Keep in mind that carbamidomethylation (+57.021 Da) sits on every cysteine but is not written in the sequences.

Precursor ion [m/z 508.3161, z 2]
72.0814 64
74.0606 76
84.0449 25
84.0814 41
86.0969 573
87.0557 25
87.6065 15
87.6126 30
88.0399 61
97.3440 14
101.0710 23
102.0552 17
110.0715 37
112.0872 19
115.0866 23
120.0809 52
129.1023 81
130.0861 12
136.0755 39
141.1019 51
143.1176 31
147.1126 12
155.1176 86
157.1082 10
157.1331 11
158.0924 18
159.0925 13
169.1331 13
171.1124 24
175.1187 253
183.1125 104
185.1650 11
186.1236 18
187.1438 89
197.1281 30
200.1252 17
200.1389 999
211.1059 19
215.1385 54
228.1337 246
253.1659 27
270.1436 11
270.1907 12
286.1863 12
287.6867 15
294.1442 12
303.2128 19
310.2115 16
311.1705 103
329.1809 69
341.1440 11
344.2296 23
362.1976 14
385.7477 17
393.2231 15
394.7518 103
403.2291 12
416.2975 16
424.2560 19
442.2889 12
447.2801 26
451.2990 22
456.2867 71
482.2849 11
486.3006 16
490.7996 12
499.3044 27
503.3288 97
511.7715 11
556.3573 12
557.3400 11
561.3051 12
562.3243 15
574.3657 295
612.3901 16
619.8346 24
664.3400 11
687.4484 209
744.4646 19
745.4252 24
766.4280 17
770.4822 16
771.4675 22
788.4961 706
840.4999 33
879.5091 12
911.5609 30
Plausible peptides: {"NITLASLKR": "99%"}
Calculated mass: 1014.6186 Da
Error: -0.9 ppm
Intensity explained: 76%
Bond coverage: 8 of 8
From protein: Xylose import ATP-binding protein XylG (xylG, Q2RGX2)
Position in protein: 361-369
Protein's organism: Moorella thermoacetica
Residues the ladder does not order: none
Fragment matches: 74.0606 -> imm T, 84.0814 -> imm K-NH3, 86.0969 -> imm L/I, 87.0557 -> a1, 112.0872 -> imm R-NH3, 157.1082 -> y1-H2O, 158.0924 -> y1-NH3, 175.1187 -> y1, 187.1438 -> int. IT-CO, 197.1281 -> int. IT-H2O, 200.1389 -> a2, 211.1059 -> b2-NH3, 215.1385 -> int. IT, 228.1337 -> b2, 286.1863 -> y2-NH3, 287.6867 -> y5^2+, 303.2128 -> y2, 311.1705 -> b3-H2O, 329.1809 -> b3, 344.2296 -> y6^2+, 385.7477 -> y7-H2O^2+, 394.7518 -> y7^2+, 416.2975 -> y3, 424.2560 -> b4-H2O, 442.2889 -> y8-H2O^2+, 451.2990 -> y8^2+, 486.3006 -> y4-NH3, 503.3288 -> y4, 556.3573 -> y5-H2O, 557.3400 -> y5-NH3, 574.3657 -> y5, 687.4484 -> y6, 770.4822 -> y7-H2O, 771.4675 -> y7-NH3, 788.4961 -> y7

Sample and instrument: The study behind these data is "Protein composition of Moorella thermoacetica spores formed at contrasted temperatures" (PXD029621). organism=Moorella thermoacetica ATCC 39073. Sample conditions: strain: ATCC 39073; material: spores; treatment: sporulation at 55 °C; medium: meat liver agar; extract: total spore protein extract. Cleaved with trypsin. The spectra come from Exactive Plus, and fragmentation was by HCD.